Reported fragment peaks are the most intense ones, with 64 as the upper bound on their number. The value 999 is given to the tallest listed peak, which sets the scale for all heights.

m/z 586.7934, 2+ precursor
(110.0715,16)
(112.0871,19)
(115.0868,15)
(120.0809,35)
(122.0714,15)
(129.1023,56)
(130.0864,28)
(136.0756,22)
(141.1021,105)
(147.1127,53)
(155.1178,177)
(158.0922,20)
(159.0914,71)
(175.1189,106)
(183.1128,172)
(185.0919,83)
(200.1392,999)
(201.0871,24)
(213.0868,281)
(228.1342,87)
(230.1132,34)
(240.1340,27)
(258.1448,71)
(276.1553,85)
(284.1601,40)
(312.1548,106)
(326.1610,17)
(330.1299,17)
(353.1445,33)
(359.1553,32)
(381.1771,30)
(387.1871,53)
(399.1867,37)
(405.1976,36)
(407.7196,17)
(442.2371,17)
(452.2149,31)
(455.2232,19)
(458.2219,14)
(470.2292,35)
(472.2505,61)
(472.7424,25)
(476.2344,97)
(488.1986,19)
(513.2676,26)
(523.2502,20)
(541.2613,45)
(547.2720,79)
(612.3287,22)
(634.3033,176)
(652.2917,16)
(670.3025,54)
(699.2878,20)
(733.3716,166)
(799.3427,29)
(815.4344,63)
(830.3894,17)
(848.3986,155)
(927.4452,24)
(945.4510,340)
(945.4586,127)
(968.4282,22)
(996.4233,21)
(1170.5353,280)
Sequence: NIPDVSAAEEK, high, 99%
Molecular formula: C49H81N13O20 | Mass error: +0.1 ppm | Cleavages seen: 9 of 10 | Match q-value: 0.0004 | Measured neutral mass: 1171.572 Da
Fragment annotation: {"200.1392": "a2", "945.4510": "y9", "213.0868": "internal PD", "634.3033": "y6", "733.3716": "y7", "848.3986": "y8", "312.1548": "internal PDV", "476.2344": "y4", "228.1342": "b2", "276.1553": "y2", "185.0919": "internal PD-28", "547.2720": "y5", "258.1448": "y2-18", "129.1023": "y1-18", "147.1127": "y1", "387.1871": "y3-18", "541.2613": "internal PDVSAA", "399.1867": "internal PDVS", "405.1976": "y3", "230.1132": "internal SAA", "359.1553": "internal SAAE", "130.0864": "y1-17", "201.0871": "internal AE", "927.4452": "y9-18", "830.3894": "y8-18", "330.1299": "internal AEE", "458.2219": "y4-18"}

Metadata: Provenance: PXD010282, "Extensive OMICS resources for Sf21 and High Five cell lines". Species listed for the study: Spodoptera frugiperda and Trichoplusia ni. Digestion was done with trypsin. Note that fragments of known charge are reported as if singly charged.